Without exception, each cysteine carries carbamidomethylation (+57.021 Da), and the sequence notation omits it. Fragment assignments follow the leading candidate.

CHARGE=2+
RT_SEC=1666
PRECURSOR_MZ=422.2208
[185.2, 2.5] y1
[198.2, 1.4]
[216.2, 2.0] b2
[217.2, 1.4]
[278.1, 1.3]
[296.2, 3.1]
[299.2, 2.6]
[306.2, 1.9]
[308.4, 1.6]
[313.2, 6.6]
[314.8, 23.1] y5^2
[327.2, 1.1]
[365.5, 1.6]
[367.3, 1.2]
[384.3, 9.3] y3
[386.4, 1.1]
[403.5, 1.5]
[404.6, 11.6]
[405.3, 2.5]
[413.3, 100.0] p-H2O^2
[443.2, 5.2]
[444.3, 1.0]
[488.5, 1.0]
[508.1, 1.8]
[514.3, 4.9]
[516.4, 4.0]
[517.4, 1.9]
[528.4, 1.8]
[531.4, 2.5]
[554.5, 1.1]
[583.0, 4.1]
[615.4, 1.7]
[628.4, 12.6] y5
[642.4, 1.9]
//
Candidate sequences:
* QSPFAQR[Label:13C(6)15N(4)] [98%]
Formula: C30[13C]6H56N8[15N]4O11
Error: -0.4 ppm
Bond coverage: 3 of 6
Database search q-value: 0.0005
From protein: 5-methyltetrahydropteroyltriglutamate--homocysteine methyltransferase (metE, A6QE38)
Taxon: Staphylococcus aureus
Neutral mass: 842.427 Da

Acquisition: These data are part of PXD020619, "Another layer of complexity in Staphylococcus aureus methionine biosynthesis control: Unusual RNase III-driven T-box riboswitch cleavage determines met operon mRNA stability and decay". The sample derives from Staphylococcus aureus subsp. aureus str. Newman. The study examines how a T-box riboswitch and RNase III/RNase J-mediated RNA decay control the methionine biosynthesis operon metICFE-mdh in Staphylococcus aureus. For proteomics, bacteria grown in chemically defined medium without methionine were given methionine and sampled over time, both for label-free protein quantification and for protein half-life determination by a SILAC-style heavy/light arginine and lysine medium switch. Proteins were digested with trypsin. Ion dissociation was performed by CID. MS2 resolution: low (0.5 m/z tolerance).